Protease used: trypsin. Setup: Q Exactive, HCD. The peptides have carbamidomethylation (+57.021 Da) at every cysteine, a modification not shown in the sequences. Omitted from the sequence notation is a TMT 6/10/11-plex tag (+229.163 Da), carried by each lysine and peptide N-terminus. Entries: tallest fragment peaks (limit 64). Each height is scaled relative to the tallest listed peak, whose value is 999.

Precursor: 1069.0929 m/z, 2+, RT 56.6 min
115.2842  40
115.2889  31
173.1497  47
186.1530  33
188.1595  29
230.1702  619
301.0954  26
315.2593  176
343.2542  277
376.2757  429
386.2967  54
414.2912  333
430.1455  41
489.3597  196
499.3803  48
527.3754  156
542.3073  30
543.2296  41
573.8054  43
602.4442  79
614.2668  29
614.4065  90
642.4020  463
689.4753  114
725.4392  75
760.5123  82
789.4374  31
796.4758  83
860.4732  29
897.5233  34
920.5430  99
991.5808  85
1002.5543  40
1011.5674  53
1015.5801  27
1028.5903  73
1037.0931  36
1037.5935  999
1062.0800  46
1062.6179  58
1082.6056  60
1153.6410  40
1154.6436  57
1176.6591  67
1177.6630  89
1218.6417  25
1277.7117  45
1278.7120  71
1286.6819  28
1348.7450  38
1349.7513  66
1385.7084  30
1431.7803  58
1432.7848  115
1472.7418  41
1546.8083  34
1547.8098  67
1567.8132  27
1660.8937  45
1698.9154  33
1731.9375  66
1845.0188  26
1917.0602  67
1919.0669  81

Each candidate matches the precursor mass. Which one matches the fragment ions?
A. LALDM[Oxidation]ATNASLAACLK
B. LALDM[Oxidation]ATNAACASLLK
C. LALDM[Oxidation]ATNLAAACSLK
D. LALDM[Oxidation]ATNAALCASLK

Selected: B, LALDM[Oxidation]ATNAACASLLK.

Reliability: firm
Identified fragments:
376.2757 y1
489.3597 y2
602.4442 y3
689.4753 y4
760.5123 y5
920.5430 y6
991.5808 y7
1062.6179 y8
1176.6591 y9
1277.7117 y10
1348.7450 y11
343.2542 b1
414.2912 b2
527.3754 b3
642.4020 b4
789.4374 b5
860.4732 b6
1431.7803 y12-CH4SO
1546.8083 y13-CH4SO
725.4392 b5-CH4SO
796.4758 b6-CH4SO
897.5233 b7-CH4SO
1011.5674 b8-CH4SO
1082.6056 b9-CH4SO
1153.6410 b10-CH4SO
315.2593 a1
386.2967 a2
499.3803 a3
614.4065 a4
1037.0931 parent-CH4SO++
230.1702 intact tag
1154.6436 b10-CH4SO 13C
1177.6630 y9 13C